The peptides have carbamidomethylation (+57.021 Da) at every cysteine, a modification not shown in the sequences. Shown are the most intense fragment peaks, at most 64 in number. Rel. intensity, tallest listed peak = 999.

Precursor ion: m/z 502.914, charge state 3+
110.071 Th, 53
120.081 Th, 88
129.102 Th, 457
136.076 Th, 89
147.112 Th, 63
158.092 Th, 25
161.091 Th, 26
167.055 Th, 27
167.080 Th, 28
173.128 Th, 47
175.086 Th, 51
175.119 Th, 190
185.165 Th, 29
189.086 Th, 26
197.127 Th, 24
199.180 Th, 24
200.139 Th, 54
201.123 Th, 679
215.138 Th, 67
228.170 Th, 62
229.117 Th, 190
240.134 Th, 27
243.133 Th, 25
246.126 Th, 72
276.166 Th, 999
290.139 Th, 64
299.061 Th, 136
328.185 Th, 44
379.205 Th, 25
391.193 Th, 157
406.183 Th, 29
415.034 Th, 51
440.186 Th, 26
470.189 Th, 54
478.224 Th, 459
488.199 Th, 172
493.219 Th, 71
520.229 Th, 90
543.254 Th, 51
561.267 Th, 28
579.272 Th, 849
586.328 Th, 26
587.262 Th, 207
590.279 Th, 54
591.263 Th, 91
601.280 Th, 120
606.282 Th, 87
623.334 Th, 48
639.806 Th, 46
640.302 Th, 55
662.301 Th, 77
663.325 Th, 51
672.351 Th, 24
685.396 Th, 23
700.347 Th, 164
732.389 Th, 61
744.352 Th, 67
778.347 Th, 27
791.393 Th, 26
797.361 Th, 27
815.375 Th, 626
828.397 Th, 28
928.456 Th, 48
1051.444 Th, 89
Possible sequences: {"DIVKEDDITSDTR": 0.99}
Modifications: none | Elemental formula: C61H103N17O27 | Matched intensity: 67% | Backbone bonds with an ion: 10 of 12 | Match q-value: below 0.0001 | Observed mass: 1505.720 Da | Order taken from the database: D1-I2, E5-D6
Peak identities: y2 (276.166), y5 (579.272), a2 (201.123), b7 (815.375), y4 (478.224), y1 (175.119), b2 (229.117), internal-KEDD (488.199), b6 (700.347), y3 (391.193), y9 (1051.444), internal-IT (215.138), y5++ (290.139), internal-VK (228.170), y11++ M+1 (640.302), y10++ (590.279), b8 (928.456), y11++ (639.806), b3 (328.185), y5-H2O (561.267), b7-H2O (797.361), internal-TS (189.086), internal-TS-CO (161.091), y1-NH3 (158.092), internal-IT-H2O (197.127), a6 (672.351)
Probably co-isolated: EGDRFLQAANACR (3+, m/z 503.24): y3 (406.183), y4 (520.229), y5 (591.263), y6 (662.301)

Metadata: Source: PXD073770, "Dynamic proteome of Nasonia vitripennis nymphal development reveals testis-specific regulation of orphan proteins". Sample species: Nasonia vitripennis. Digestion protease: trypsin. Measurements were performed with Q Exactive HF as the instrument.